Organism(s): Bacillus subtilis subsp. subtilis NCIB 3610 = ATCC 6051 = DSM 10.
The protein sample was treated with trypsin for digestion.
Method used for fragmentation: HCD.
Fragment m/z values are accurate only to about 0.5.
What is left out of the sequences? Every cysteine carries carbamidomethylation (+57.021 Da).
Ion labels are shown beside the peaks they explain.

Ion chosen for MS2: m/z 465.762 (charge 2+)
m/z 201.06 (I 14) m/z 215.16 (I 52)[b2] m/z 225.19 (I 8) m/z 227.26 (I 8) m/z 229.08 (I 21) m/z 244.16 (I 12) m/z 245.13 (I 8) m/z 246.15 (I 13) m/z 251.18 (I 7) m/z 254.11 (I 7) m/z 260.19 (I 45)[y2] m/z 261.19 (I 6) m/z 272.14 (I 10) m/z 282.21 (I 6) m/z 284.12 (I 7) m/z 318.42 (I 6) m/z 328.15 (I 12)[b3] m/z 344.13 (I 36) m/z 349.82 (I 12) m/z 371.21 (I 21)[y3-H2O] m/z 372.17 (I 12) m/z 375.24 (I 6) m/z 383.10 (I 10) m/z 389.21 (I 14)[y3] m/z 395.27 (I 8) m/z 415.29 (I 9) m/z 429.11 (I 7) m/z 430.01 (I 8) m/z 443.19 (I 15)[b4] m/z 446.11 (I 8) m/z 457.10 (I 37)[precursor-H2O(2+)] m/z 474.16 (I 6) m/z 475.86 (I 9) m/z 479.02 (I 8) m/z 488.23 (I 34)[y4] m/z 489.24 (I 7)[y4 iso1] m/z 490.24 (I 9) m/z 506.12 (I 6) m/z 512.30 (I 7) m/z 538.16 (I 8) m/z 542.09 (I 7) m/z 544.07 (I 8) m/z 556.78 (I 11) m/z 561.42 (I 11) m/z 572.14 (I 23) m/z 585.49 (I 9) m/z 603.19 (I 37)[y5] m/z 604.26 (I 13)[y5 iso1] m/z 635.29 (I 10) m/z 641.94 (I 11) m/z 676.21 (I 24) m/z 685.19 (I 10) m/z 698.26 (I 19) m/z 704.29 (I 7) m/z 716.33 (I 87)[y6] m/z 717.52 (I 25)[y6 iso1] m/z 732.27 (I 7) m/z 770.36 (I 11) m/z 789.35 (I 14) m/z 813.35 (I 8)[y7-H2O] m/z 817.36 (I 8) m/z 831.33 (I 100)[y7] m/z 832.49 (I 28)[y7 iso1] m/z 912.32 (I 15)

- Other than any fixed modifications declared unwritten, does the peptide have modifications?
  No reportable modification.

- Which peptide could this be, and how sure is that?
    VDLDVEIK | firm, 99%